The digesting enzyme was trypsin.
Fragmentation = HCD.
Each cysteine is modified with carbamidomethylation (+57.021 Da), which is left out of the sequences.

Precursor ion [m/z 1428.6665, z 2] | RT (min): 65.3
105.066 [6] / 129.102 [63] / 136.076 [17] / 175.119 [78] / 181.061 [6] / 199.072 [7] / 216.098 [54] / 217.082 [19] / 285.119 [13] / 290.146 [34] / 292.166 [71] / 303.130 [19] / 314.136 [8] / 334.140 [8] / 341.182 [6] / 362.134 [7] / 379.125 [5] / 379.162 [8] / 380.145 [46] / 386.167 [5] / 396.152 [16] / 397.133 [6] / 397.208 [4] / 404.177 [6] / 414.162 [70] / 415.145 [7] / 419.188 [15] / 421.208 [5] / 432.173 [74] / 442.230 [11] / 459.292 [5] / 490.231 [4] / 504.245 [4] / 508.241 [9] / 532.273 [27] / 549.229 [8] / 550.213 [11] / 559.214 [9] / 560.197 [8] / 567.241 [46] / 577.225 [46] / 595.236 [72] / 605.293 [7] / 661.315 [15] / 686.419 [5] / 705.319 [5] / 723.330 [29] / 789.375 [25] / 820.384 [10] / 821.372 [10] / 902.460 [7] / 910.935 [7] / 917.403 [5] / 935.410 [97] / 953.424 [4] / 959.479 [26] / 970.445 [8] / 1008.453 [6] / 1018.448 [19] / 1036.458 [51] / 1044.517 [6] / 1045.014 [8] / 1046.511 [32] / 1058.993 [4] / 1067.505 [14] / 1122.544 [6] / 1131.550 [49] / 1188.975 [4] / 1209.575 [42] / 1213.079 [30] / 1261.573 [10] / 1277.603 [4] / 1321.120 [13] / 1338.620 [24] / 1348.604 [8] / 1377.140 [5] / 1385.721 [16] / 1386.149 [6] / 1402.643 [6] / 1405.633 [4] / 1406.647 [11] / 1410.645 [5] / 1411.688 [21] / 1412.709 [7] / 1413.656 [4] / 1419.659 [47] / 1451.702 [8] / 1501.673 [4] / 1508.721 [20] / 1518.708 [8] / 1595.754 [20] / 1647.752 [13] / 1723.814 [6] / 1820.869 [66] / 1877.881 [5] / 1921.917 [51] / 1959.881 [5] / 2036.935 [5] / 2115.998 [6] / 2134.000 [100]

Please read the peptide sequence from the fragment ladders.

Precursor (2+) at m/z 1428.6665: neutral mass 2855.318 Da.

y ladder from the C-terminus, baseline water + proton = 19.018:
y1 175.119: +156.101 = R
y2 290.146: +115.027 = D
y3 419.188: +129.042 = E
y4 532.273: +113.085 = L/I
y5 661.315: +129.042 = E
y6 789.375: +128.060 = Q
y7 902.460: +113.085 = L/I
y8 959.479: +57.019 = G
y9 1046.511: +87.032 = S
y10 1209.575: +163.064 = Y
y11 1338.620: +129.045 = E
y12 1451.702: +113.082 = L/I
y13 1508.721: +57.019 = G
y14 1595.754: +87.033 = S
y15 1723.814: +128.060 = Q
y16 1820.869: +97.055 = P
y17 1921.917: +101.048 = T
y18 2036.935: +115.018 = D
y19 2134.000: +97.065 = P
Remainder from the last y ion to MH+: 722.33 = a gap of unknown composition

b fragments, read from the N-terminus, starting with one proton (1.007):
b2 216.098: +215.091 = tentatively N + T, or Q + S, order unknown
b3 303.130: +87.032 = S
b4 432.173: +129.043 = E
b5 595.236: +163.063 = Y
b6 723.330: +128.094 = K
b7 820.384: +97.054 = P
b8 935.410: +115.026 = D
b9 1036.458: +101.048 = T
b11 1261.573: +225.115 = tentatively P + Q, order unknown
b12 1348.604: +87.031 = S
b13 1405.633: +57.029 = G
b14 1518.708: +113.075 = L/I
b15 1647.752: +129.044 = E

Together the steps give [gap 215.091]SEYKPDTPQSGLEYSGLQELEDR, with each open stretch written as its mass. I and L are not distinguished.

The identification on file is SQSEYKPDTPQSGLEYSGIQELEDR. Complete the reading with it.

The gap of 215.091 is SQ, calculated 215.091.
The whole peptide comes to 2855.310 Da, against 2855.318 measured.

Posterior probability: 0.99
Ions assigned: 175.119 (y1); 290.146 (y2); 419.188 (y3); 532.273 (y4); 661.315 (y5); 789.375 (y6); 902.460 (y7); 959.479 (y8); 1046.511 (y9); 1209.575 (y10); 1338.620 (y11); 1451.702 (y12); 1508.721 (y13); 1595.754 (y14); 1723.814 (y15); 1820.869 (y16); 910.935 (y16 2+); 1921.917 (y17); 2036.935 (y18); 2134.000 (y19); 1067.505 (y19 2+); 1131.550 (y20 2+); 1213.079 (y21 2+); 1277.603 (y22 2+); 1321.120 (y23 2+); 216.098 (b2); 303.130 (b3); 432.173 (b4); 595.236 (b5); 723.330 (b6); 820.384 (b7); 935.410 (b8); 1036.458 (b9); 1261.573 (b11); 1348.604 (b12); 1405.633 (b13); 1518.708 (b14); 1647.752 (b15); 2115.998 (y19-H2O); 1058.993 (y19-NH3 2+); 1122.544 (y20-H2O 2+); 199.072 (b2-NH3); 285.119 (b3-H2O); 414.162 (b4-H2O); 415.145 (b4-NH3); 577.225 (b5-H2O); 705.319 (b6-H2O); 917.403 (b8-H2O); 1018.448 (b9-H2O); 1501.673 (b14-NH3); 404.177 (a4); 567.241 (a5); 1419.659 (p-H2O 2+); 217.082 (int SE); 292.166 (int YK); 314.136 (int PDT); 341.182 (int KPD); 362.134 (int SEY-H2O); 380.145 (int SEY); 421.208 (int EYK); 442.230 (int KPDT); 504.245 (int YKPD); 508.241 (int SEYK); 136.076 (Y immonium)